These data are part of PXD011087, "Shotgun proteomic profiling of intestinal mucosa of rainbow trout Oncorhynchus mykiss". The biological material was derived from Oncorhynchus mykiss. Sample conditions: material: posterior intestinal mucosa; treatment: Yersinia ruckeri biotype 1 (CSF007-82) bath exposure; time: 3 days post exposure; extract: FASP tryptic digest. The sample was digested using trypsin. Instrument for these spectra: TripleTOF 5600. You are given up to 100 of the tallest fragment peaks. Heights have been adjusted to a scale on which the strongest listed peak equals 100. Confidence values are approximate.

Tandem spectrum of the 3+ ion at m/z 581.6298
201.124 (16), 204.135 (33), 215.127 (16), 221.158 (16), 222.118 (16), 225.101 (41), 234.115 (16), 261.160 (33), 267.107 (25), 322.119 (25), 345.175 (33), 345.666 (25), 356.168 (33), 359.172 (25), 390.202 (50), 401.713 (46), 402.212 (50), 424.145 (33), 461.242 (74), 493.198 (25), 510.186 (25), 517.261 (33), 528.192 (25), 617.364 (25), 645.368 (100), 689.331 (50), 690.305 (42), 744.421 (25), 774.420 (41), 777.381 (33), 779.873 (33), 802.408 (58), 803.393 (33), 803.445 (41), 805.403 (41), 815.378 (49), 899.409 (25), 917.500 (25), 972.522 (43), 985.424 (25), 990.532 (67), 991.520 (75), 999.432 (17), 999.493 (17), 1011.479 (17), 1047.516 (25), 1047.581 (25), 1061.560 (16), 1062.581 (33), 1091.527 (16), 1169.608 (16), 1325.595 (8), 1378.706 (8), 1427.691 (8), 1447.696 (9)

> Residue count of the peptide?
Its length is 17 residues.

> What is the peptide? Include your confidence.
LAWTSHDSTVAIAEGGK
Confidence in the match: confident, 99%

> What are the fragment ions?
204.135 y2 +GK | 261.160 y3 +G | 390.202 y4 +E | 461.242 y5 +A | 645.368 y7 +AI | 744.421 y8 +V | 1047.516 y11 +DST | 779.873 y15++ | 222.118 y5-H2O++ | 359.172 int. AWT

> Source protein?
Actin-related protein 2/3 complex subunit (LOC110517081, A0A8K9UYK8), residues 331 to 347; number of other genes with the same peptide: 1.

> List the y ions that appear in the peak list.
y2, y3, y4, y5, y7, y8, y11 and y15.